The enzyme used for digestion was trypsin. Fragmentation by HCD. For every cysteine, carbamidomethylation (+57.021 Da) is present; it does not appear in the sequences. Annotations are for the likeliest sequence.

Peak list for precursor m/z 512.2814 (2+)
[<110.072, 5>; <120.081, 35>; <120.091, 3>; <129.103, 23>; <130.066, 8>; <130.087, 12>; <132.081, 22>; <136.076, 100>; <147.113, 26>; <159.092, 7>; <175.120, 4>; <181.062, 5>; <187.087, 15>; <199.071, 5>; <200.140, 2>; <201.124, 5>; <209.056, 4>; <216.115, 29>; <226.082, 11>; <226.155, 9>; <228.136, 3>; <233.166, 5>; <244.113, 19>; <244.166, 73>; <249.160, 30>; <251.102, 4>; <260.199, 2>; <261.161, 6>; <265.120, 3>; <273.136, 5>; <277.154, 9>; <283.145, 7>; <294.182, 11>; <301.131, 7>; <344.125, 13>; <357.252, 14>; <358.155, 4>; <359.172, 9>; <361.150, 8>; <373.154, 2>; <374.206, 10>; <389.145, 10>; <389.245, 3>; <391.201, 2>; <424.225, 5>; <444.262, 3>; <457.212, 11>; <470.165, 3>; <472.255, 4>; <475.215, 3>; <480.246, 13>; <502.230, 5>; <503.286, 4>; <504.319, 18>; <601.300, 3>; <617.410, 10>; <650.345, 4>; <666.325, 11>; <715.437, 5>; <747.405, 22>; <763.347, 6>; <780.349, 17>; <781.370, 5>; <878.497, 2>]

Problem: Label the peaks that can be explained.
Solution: 147.113 [y1+ +K]; 244.166 [y2+ +P]; 357.252 [y3+ +L]; 504.319 [y4+ +F]; 617.410 [y5+ +L]; 129.103 [y1-H2O+]; 130.087 [y1-NH3+]; 226.155 [y2-H2O+]; 226.082 [b2-H2O+]; 389.145 [b3-H2O+]; 502.230 [b4-H2O+]; 233.166 [internal-LF-CO]; 249.160 [internal-YL-CO]; 261.161 [internal-LF]; 277.154 [internal-YL]; 391.201 [internal-NYL]; 424.225 [internal-YLF]; 120.081 [imm(F)]; 136.076 [imm(Y)]

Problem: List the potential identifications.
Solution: ENYLFLPK
Confidence: fairly high
Could also be: YLPFNLEK (very low)

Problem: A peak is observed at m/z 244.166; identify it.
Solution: The ion at m/z 244.166 is y2+, corresponding to the last 2 residues (PK), charge 1+.

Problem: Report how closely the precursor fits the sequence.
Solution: m/z (calc) = 512.2791; error = +4.5 ppm.

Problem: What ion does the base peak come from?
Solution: m/z 136.076 is due to imm(Y), that is, the immonium ion of tyrosine.

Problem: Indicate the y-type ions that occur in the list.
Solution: y1, y2, y3, y4 and y5.